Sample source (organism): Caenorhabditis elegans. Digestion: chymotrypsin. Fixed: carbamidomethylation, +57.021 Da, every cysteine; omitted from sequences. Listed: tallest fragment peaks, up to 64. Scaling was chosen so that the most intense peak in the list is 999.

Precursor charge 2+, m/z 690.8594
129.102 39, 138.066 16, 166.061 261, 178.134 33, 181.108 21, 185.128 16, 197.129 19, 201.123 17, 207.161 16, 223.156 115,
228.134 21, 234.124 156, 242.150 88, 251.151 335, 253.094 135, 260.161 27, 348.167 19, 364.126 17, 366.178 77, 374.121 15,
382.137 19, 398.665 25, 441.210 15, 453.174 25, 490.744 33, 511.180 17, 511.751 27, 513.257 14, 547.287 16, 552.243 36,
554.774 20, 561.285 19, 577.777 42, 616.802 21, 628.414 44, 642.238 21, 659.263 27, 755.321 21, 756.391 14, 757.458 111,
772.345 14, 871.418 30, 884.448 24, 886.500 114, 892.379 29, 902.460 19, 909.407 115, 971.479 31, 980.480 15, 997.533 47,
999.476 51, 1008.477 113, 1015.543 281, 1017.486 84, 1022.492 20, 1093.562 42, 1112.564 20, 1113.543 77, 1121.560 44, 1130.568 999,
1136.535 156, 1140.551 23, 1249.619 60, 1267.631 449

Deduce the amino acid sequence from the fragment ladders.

The precursor at m/z 690.8594, charge 2+, has a neutral mass of 1379.704 Da.

y ions in order from the C-terminus, measured from water plus a proton (19.018):
y2 260.161: +241.143 = a gap, perhaps L/I + Q
y ion 628.414: +368.253 = a gap, left open
y ion 757.458: +129.044 = E
y ion 886.500: +129.042 = E
y ion 1015.543: +129.043 = E
y ion 1130.568: +115.025 = D
y ion 1267.631: +137.063 = H
Going from the last y ion to the whole peptide (MH+): 113.08 = L/I

The b ions, taken from the N-terminus, build up from a proton (1.007):
b2 251.151: +250.144 = a gap, perhaps H + L/I
b3 366.178: +115.027 = D
b ion 909.407: +543.229 = a gap, left open
b ion 1022.492: +113.085 = L/I
b ion 1121.560: +99.068 = V
b ion 1249.619: +128.059 = Q
Step from the final b ion to the whole peptide (MH+ - H2O): 113.08 = L/I

b 909.407 plus y 628.414 differs from the neutral mass plus two protons by 156.10 = R

Spectrum assigned to IHDEEERLVQL (calc. 1379.704 Da). The ladders do not distinguish L from I.

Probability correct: 99%
Assigned peaks:
260.161: y2+
628.414: y5+
757.458: y6+
886.500: y7+
1015.543: y8+
1130.568: y9+
1267.631: y10+
251.151: b2+
366.178: b3+
909.407: b7+
1022.492: b8+
511.751: b8++
1121.560: b9+
561.285: b9++
1249.619: b10+
242.150: y2-H2O+
997.533: y8-H2O+
1112.564: y9-H2O+
1113.543: y9-NH3+
348.167: b3-H2O+
892.379: b7-NH3+
616.802: b10-NH3++
223.156: a2+
1093.562: a9+
228.134: internal VQ
253.094: internal HD
364.126: internal HDE-H2O
374.121: internal DEE
382.137: internal HDE
511.180: internal HDEE